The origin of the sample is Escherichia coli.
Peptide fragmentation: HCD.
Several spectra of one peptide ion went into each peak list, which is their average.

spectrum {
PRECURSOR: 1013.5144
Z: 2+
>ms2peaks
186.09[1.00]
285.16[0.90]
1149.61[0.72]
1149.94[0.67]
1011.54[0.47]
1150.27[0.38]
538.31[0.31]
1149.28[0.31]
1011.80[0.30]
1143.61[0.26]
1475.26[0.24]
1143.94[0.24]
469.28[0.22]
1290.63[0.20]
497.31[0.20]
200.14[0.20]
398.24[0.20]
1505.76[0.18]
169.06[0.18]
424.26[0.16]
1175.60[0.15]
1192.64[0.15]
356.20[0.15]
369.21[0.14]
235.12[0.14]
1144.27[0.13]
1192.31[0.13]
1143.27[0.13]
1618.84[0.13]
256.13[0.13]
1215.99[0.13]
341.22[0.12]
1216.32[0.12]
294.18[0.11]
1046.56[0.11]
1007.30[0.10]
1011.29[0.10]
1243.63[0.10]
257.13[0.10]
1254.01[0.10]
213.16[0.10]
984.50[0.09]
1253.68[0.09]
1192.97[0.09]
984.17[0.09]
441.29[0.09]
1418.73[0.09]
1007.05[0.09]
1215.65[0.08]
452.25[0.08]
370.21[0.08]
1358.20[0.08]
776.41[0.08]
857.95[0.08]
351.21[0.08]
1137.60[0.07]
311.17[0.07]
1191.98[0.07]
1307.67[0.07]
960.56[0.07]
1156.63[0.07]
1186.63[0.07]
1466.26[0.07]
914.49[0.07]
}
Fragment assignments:
294.18	y2+ +FK
538.31	y4+ +PF
776.41	y6+ +HT
1046.56	y9+ +GGR
1175.60	y10+ +E
1290.63	y11+ +D
1418.73	y12+ +K
1505.76	y13+ +S
1618.84	y14+ +L
Ranking:
1. MYILSKDEGGRHTPFFK | 90%
Mods: none | Monoisotopic mass: 2025.0142 Da | Explained intensity: 12% | Backbone bonds with an ion: 9 of 16 | Residues whose order the peaks leave open: M1-I3, G9-R11, H12-T13, P14-F15, F16-K17